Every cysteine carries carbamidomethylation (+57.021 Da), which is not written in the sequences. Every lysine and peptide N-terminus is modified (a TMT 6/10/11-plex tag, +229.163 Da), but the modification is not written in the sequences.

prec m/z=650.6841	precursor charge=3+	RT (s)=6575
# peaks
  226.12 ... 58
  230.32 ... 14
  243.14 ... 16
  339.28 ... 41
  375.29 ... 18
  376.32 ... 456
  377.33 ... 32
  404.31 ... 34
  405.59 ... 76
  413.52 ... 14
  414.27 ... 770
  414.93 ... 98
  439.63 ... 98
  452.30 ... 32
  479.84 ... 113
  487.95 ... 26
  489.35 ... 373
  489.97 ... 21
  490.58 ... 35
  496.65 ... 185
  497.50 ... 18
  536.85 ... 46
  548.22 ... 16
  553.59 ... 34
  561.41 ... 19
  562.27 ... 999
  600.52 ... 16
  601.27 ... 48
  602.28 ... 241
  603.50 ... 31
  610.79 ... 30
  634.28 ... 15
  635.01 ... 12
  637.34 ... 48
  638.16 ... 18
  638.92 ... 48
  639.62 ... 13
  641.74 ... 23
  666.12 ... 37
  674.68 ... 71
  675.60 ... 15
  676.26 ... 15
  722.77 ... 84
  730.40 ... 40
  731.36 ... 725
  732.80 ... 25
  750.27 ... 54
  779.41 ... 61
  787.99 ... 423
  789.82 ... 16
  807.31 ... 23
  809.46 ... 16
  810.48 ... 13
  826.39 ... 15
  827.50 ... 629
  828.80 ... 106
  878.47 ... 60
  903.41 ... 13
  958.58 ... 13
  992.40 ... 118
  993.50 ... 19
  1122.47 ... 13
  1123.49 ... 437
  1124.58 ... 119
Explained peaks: 376.32: y1; 377.33: y1 M+1; 414.27: y5++; 439.63: b6++; 479.84: y6++; 487.95: b7-H2O++; 489.35: y2; 496.65: b7++; 536.85: y7++; 562.27: b8++; 610.79: b9++; 637.34: b3; 638.16: b3 M+1; 722.77: b11-H2O++ or b11-NH3++; 730.40: y4; 731.36: b11++; 750.27: b4; 787.99: b12++; 807.31: b5; 827.50: y5; 878.47: b6; 992.40: b7; 993.50: b7 M+1; 1123.49: b8; 1124.58: b8 M+1
First choice: SCCLGANMPQLLK - 99%
Mods: only the fixed ones
Chemical formula: C77[13C]8H146N20[15N]2O23S3
Cleavages seen: 9 of 12
Precursor neutral mass: 1949.030 Da
Stretches of unproven order: S1-C3, Q10-L11

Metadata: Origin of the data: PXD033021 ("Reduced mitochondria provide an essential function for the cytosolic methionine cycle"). In terms of species, the sample is from Paratrimastix pyriformis. Sample details: material: cells; tmt channels: differential centrifugation subcellular fractions (LOPIT). Proteins were proteolysed with trypsin. Note that the data were acquired on Orbitrap Fusion with CID fragmentation. Fragment masses are of low resolution, good to about 0.5 m/z.